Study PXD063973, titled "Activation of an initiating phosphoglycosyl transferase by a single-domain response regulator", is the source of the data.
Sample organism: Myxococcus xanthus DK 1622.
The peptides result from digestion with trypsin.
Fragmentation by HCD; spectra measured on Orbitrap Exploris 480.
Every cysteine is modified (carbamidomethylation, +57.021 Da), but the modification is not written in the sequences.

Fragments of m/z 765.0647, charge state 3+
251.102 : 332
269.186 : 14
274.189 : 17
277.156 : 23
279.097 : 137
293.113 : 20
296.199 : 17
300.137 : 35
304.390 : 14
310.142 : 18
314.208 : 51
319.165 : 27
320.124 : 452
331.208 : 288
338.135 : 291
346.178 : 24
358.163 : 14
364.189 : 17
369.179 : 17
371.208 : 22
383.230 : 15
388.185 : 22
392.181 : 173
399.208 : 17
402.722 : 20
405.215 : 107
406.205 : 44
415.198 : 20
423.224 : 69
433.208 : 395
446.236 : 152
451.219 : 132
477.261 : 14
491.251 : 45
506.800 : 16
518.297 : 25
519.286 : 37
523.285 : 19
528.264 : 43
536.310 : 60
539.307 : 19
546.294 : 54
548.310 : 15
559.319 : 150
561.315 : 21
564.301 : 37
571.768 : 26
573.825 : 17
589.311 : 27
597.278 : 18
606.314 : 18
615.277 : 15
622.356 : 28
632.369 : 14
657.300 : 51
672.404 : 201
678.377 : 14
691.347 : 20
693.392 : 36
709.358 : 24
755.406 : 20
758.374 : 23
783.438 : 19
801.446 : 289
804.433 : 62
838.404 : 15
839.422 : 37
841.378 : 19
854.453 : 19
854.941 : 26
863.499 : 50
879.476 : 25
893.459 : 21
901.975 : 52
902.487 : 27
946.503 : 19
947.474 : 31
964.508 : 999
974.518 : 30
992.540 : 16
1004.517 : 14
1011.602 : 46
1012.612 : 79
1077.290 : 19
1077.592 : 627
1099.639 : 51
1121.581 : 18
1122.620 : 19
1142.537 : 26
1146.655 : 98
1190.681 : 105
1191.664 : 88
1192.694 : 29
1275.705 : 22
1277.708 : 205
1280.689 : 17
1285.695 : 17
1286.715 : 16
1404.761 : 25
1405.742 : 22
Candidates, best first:
#1 DYLVPMAVEEPSVVAAVSFAAK	90%
Mods: none; Precursor mass error: +0.5 ppm; Bond coverage: 9 of 21; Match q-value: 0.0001; From protein: 3-hydroxy-3-methylglutaryl coenzyme A reductase (MXAN_5020, Q1D2E8); Protein positions: 76-97; Taxon: Myxococcus xanthus; Observed mass: 2292.172 Da; Residues the ladder does not order: D1-Y2, P5-E9, P11-V13, V14-A15, S18-K22
What each peak is:
y5: 523.285
y6: 622.356
y7: 693.392
y9: 863.499
y12: 1146.655
y12^2: 573.825
y13: 1275.705
y18^2: 901.975
b2: 279.097
b3: 392.181
b4: 491.251
y18-17^2: 893.459
a2: 251.102
a3: 364.189
Further peaks fit a co-eluting peptide: SYSIIYELIDGVR, charge 2, m/z 764.41; its peaks: y2 274.189, y3 331.208, b3 338.135, y4 446.236, b4 451.219, y5 559.319, b5 564.301, y6 672.404, y7 801.446, y8 964.508, y9 1077.592, y10 1190.681, y11 1277.708